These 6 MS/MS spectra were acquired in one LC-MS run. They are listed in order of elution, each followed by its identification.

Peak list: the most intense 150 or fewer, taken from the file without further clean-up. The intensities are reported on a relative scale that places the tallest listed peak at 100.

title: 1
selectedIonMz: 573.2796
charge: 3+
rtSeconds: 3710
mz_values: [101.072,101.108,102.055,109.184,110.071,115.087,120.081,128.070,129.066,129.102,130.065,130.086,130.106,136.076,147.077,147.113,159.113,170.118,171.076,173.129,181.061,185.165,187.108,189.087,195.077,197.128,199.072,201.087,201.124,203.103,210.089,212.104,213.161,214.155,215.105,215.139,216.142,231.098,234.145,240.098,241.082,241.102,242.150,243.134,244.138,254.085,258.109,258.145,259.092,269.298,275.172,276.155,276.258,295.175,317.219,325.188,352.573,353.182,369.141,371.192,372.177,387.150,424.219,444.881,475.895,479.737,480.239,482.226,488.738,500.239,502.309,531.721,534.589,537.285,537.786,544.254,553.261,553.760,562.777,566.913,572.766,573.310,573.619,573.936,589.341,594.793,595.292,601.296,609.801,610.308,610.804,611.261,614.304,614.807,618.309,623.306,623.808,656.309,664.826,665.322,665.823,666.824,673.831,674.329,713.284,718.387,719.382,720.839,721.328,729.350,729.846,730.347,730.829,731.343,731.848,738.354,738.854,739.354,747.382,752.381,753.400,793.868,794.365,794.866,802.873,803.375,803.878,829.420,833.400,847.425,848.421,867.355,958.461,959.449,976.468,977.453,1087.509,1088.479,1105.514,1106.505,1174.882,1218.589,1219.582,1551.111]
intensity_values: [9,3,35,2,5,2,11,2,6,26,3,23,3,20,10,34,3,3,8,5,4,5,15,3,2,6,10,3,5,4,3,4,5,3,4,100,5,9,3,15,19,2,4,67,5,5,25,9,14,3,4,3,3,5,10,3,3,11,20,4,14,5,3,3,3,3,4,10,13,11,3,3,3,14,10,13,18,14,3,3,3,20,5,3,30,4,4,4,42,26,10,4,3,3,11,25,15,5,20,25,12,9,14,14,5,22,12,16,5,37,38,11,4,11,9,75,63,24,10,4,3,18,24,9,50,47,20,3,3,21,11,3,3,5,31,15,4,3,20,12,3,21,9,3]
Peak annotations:
Imm-Q	101.072
Imm-K	101.108
Imm-E	102.055
y1-H2O	129.102
y1-NH3	130.086
y1-H2O isotope	130.106
y1	147.113
QL-CO internal	214.155
a2	215.139
a2 isotope	216.142
EE-CO internal	231.098
EQ-H2O internal	240.098
EE-H2O internal	241.082
EQ-H2O internal isotope	241.102
QL internal	242.150
b2	243.134
b2 isotope	244.138
EQ internal	258.109
y2-NH3	258.145
EE internal	259.092
y2	275.172
y5 2+	295.175
EQL-H2O internal	353.182
EEQ-H2O internal	369.141
EQL internal	371.192
b3	372.177
EEQ internal	387.150
y7 2+	424.219
y8-H2O 2+	479.737
b4-H2O	482.226
y8 2+	488.738
b4	500.239
y4	502.309
y9-H2O 2+	544.254
y9 2+	553.261
y9 2+ isotope	553.760
y5	589.341
y10-NH3 2+	601.296
y10 2+	609.801
y10 2+ isotope	610.308
y10 2+ 2nd isotope	610.804
y11-H2O 2+	664.826
y11-NH3 2+	665.322
y11-NH3 2+ isotope	665.823
y11 2+	673.831
y11 2+ isotope	674.329
y6	718.387
y12-H2O 2+	729.350
y12-NH3 2+	729.846
y12-NH3 2+ isotope	730.347
y12 2+	738.354
y12 2+ isotope	738.854
y12 2+ 2nd isotope	739.354
y13-H2O 2+	793.868
y13-NH3 2+	794.365
y13-NH3 2+ isotope	794.866
y13 2+	802.873
y13 2+ isotope	803.375
y13 2+ 2nd isotope	803.878
y7-H2O	829.420
y7	847.425
y7 isotope	848.421
y8-H2O	958.461
y8-NH3	959.449
y8	976.468
y9-H2O	1087.509
y9-NH3	1088.479
y9	1105.514
y10	1218.589
y10 isotope	1219.582
Top candidate: LEEQLEEEESARQK
Conf.: 0.99
PTMs: none; Matched intensity: 74%

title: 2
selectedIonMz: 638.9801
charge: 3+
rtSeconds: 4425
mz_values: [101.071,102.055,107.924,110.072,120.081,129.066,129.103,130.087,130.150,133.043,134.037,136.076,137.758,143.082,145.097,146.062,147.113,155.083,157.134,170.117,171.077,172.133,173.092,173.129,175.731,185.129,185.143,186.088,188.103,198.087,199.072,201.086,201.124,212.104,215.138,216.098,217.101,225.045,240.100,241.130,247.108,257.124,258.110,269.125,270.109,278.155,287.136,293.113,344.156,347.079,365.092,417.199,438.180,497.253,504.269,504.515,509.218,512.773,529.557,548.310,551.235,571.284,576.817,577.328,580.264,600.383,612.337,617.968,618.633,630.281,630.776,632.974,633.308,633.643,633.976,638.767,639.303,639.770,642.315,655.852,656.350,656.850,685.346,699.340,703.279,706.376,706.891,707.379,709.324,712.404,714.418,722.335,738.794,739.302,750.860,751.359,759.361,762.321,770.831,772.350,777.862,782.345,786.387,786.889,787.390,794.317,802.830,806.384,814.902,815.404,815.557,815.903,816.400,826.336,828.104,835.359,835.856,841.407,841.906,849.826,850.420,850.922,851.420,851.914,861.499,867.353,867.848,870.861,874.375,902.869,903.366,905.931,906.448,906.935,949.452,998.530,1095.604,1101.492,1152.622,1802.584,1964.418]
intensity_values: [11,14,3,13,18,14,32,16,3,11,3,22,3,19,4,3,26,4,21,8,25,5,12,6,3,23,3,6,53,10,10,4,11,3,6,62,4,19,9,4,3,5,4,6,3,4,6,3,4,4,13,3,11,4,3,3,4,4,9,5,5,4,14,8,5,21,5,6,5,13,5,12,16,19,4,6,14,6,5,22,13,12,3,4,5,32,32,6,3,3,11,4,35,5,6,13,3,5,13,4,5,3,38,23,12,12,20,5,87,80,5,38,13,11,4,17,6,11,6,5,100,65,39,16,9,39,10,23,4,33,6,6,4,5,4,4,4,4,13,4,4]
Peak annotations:
AG-CO internal	101.071
Imm-H	110.072
Imm-F	120.081
AG internal	129.066
y1-H2O	129.103
y1-NH3	130.087
Imm-C(cam)	133.043
TA-CO internal	145.097
y1	147.113
GP internal	155.083
TA internal	173.092
LS-CO internal	173.129
a2	188.103
b2-H2O	198.087
b2-NH3	199.072
LS internal	201.124
NP internal	212.104
b2	216.098
b2 isotope	217.101
b3-H2O	269.125
b3-NH3	270.109
b3	287.136
b4	344.156
y9 2+	548.310
y10 2+	576.817
y5	600.383
y11 2+	612.337
precursor-H2O 3+	632.974
precursor-NH3 3+	633.308
precursor-NH3 3+ isotope	633.643
precursor-NH3 3+ 2nd isotope	633.976
y12 2+	655.852
y12 2+ isotope	656.350
y12 2+ 2nd isotope	656.850
y13 2+	706.376
y6	714.418
y14 2+	786.387
y14 2+ isotope	786.889
y14 2+ 2nd isotope	787.390
y15-NH3 2+	806.384
y15 2+	814.902
y15 2+ isotope	815.404
y15 2+ 2nd isotope	815.903
y15 2+ 3rd isotope	816.400
y16-H2O 2+	841.407
y16-H2O 2+ isotope	841.906
y16 2+	850.420
y16 2+ isotope	850.922
y16 2+ 2nd isotope	851.420
y16 2+ 3rd isotope	851.914
y7	861.499
y9	1095.604
y10	1152.622
Top candidate: NTAGC(+57.02)TSAGPHFNPLSRK
Conf.: 0.99
PTMs: carbamidomethylation on C5; Matched intensity: 59%

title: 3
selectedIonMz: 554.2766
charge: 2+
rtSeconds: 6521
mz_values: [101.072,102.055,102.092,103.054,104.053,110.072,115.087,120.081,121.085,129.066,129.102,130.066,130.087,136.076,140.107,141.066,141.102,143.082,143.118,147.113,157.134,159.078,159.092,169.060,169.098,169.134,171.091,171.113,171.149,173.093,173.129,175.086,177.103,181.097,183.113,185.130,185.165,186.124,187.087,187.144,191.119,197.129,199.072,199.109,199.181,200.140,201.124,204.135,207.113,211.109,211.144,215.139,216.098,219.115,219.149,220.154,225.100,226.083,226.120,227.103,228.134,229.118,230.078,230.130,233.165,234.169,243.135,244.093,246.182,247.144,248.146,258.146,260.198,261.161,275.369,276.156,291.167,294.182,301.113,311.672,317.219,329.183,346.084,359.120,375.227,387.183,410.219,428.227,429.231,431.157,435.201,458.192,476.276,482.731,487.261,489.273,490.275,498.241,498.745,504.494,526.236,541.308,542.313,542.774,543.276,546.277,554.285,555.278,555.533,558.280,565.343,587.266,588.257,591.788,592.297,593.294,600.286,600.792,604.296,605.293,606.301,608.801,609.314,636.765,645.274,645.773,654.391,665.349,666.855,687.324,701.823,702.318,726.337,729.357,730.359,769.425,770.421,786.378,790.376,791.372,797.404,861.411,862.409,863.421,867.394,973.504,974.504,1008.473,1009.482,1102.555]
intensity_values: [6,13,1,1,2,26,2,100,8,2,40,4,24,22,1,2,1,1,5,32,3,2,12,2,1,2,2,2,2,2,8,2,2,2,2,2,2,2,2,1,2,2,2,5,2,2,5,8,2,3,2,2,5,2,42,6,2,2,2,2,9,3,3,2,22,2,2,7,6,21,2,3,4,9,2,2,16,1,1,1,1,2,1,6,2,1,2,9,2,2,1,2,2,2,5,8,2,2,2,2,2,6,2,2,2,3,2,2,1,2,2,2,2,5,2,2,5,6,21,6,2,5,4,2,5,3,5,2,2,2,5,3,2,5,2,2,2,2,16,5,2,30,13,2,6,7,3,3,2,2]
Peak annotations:
Imm-E	102.055
Imm-F	120.081
Imm-F isotope	121.085
y1-H2O	129.102
y1-NH3	130.087
y1	147.113
Imm-W	159.092
FA-CO internal	191.119
EV-CO internal	201.124
EV-H2O internal	211.109
NE-CO internal	216.098
FA internal	219.115
a2	219.149
a2 isotope	220.154
NE-H2O internal	226.083
EV internal	229.118
N(+0.98)N internal	230.078
NE internal	244.093
y2	246.182
b2	247.144
b2 isotope	248.146
N(+0.98)NE internal	359.120
y3	375.227
N(+0.98)NEV internal	458.192
y4	489.273
y4 isotope	490.275
y5-NH3	587.266
y5	604.296
y6	790.376
y6 isotope	791.372
y7	861.411
y7 isotope	862.409
y8	1008.473
y8 isotope	1009.482
Top candidate: VFAWN(+0.98)NEVK
Conf.: 0.95
Close rivals: VFAWNN(+0.98)EVK (0.05)
PTMs: deamidation on N5; Matched intensity: 53%

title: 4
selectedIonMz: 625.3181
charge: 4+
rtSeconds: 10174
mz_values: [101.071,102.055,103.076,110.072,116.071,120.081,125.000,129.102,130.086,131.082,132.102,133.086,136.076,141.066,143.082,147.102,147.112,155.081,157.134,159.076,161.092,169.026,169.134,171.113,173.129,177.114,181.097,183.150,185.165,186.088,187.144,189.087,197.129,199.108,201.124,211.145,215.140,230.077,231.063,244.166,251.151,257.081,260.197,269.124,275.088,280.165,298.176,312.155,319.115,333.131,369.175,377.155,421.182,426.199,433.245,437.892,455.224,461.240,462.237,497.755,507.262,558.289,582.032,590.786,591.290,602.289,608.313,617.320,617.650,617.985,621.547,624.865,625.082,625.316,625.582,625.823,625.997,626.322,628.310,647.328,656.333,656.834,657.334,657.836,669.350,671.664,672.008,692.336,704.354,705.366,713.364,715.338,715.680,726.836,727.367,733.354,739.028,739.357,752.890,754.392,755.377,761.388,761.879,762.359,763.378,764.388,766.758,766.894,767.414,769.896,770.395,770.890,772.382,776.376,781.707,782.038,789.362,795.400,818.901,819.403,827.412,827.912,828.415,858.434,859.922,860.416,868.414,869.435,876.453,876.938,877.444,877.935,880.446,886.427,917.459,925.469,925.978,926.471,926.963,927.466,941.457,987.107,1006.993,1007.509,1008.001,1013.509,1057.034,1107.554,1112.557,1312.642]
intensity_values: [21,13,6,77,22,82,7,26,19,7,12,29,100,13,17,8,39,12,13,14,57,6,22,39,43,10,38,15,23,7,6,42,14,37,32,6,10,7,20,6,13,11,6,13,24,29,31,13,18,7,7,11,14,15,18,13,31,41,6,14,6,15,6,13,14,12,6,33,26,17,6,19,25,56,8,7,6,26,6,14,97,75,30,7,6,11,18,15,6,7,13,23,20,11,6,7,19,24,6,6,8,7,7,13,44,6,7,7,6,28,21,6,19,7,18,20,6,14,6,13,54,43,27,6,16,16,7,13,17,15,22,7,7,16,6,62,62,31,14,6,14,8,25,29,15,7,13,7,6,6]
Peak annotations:
Imm-E	102.055
Imm-H	110.072
Imm-F	120.081
y1	132.102
Imm-Y	136.076
a2	161.092
b2	189.087
PTV-H2O internal	280.165
PTV internal	298.176
PVD internal	312.155
b4-H2O	369.175
PVDN internal	426.199
y11 3+	437.892
y4	455.224
PTVY internal	461.240
PTVYP internal	558.289
y5	602.289
y16 3+	617.320
y16 3+ isotope	617.650
y16 3+ 2nd isotope	617.985
precursor 4+	625.316
y11-H2O 2+	647.328
y11 2+	656.333
y11 2+ isotope	656.834
y11 2+ 2nd isotope	657.334
y11 2+ 3rd isotope	657.836
y17 3+	671.664
y12-NH3 2+	704.354
y13-NH3 2+	761.388
y13 2+	769.896
y13 2+ isotope	770.395
y14-NH3 2+	818.901
y14 2+	827.412
y14 2+ isotope	827.912
y14 2+ 2nd isotope	828.415
y15-NH3 2+	868.414
y15 2+	876.938
y15 2+ isotope	877.444
b16 2+	880.446
y16 2+	925.469
y16 2+ isotope	925.978
y17 2+	1006.993
b18-H2O 2+	1013.509
Top candidate: TSPTVYPVDNLPARFTHFHGEI
Conf.: 0.99
PTMs: none; Matched intensity: 47%

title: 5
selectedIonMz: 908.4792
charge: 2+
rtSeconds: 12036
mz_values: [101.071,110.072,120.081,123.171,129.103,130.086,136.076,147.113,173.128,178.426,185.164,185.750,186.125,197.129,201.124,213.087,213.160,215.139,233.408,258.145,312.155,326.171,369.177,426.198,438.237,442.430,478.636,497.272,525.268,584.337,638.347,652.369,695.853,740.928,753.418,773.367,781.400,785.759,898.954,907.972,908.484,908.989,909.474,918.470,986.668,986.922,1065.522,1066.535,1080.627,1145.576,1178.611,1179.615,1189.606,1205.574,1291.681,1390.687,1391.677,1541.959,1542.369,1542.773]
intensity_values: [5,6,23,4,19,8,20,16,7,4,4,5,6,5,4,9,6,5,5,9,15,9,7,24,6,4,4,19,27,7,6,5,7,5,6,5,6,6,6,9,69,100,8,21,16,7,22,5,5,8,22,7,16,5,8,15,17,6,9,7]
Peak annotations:
Imm-Q	101.071
Imm-H	110.072
Imm-F	120.081
y1-H2O	129.103
y1-NH3	130.086
Imm-Y	136.076
y1	147.113
SI-CO internal	173.128
VI-CO internal	185.164
TL-H2O internal	197.129
SI internal	201.124
VI internal	213.160
TL internal	215.139
y2-NH3	258.145
b3	312.155
b4	369.177
b5	426.198
y3	438.237
a6	497.272
b6	525.268
b7	638.347
y5	652.369
y6	781.400
precursor 2+	908.484
precursor 2+ isotope	908.989
y7	918.470
y8	1065.522
y9	1178.611
y9 isotope	1179.615
y10	1291.681
Top candidate: (-17.03)-QSIGGVILFHETLYQK
Conf.: 0.90
PTMs: cyclisation to pyroglutamate on the N-terminus; Matched intensity: 69%

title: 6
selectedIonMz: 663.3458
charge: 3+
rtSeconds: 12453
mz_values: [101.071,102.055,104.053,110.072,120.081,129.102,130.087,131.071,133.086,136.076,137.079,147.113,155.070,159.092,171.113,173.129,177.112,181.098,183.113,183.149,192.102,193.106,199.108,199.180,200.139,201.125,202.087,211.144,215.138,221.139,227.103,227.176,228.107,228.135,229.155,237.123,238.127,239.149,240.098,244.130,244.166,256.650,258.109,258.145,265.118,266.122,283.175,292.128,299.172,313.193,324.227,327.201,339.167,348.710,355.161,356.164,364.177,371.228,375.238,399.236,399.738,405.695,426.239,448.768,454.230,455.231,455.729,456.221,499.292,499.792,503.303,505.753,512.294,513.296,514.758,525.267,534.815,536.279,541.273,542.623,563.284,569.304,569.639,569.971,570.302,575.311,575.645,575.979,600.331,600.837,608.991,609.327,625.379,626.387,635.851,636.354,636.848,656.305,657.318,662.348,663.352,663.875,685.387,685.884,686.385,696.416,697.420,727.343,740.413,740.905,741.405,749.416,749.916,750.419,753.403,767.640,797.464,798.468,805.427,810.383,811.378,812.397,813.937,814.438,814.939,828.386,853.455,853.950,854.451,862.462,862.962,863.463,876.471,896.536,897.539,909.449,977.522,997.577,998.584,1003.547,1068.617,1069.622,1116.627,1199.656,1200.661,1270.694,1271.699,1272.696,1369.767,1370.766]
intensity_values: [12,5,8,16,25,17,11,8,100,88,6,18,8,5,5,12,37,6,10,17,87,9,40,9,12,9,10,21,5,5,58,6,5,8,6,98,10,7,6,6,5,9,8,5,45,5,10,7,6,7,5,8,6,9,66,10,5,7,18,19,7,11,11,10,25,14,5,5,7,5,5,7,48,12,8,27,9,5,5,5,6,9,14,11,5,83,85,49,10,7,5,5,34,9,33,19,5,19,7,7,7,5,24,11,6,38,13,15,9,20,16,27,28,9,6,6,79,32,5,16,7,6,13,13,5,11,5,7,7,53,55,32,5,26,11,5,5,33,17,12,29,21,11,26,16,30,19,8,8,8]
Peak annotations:
Imm-Q	101.071
Imm-E	102.055
Imm-M	104.053
Imm-H	110.072
Imm-Y	136.076
Imm-Y isotope	137.079
VA internal	171.113
TP-H2O internal	181.098
TP internal	199.108
QV-CO internal	200.139
y2-H2O	201.125
PE internal	227.103
PE internal isotope	228.107
QV internal	228.135
a2	237.123
a2 isotope	238.127
EQ-H2O internal	240.098
y4 2+	256.650
EQ internal	258.109
b2	265.118
b2 isotope	266.122
QVA internal	299.172
y5 2+	313.193
y6 2+	348.710
PEQ internal	355.161
PEQ internal isotope	356.164
y3	375.238
y7 2+	399.236
y7 2+ isotope	399.738
y8 2+	448.768
PEQV internal	454.230
PEQV internal isotope	455.231
y9 2+	499.292
y9 2+ isotope	499.792
y4	512.294
y4 isotope	513.296
PEQVA internal	525.267
y10 2+	534.815
y16 3+	575.311
y16 3+ isotope	575.645
y16 3+ 2nd isotope	575.979
y11 2+	600.331
y11 2+ isotope	600.837
y17 3+	608.991
y17 3+ isotope	609.327
y5	625.379
y5 isotope	626.387
y12 2+	635.851
y12 2+ isotope	636.354
PEQVAM internal	656.305
precursor 3+	663.352
y13 2+	685.387
y13 2+ isotope	685.884
y13 2+ 2nd isotope	686.385
y6	696.416
y6 isotope	697.420
y14-H2O 2+	740.413
y14-NH3 2+	740.905
y14-NH3 2+ isotope	741.405
y14 2+	749.416
y14 2+ isotope	749.916
y14 2+ 2nd isotope	750.419
y7	797.464
y7 isotope	798.468
y15-NH3 2+	805.427
y15 2+	813.937
y15 2+ isotope	814.438
y15 2+ 2nd isotope	814.939
y16-H2O 2+	853.455
y16-NH3 2+	853.950
y16-NH3 2+ isotope	854.451
y16 2+	862.462
y16 2+ isotope	862.962
y16 2+ 2nd isotope	863.463
y8	896.536
y8 isotope	897.539
y9	997.577
y9 isotope	998.584
y10	1068.617
y10 isotope	1069.622
y11	1199.656
y11 isotope	1200.661
y12	1270.694
y12 isotope	1271.699
y12 2nd isotope	1272.696
y13	1369.767
y13 isotope	1370.766
Top candidate: YTPEQVAMATVTALHRTV
Conf.: 0.99
PTMs: none; Matched intensity: 72%

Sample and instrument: Origin (species): Homo sapiens. Experimental condition: method: Q Exactive, LC-MS/MS. The experiment used HCD for fragmentation.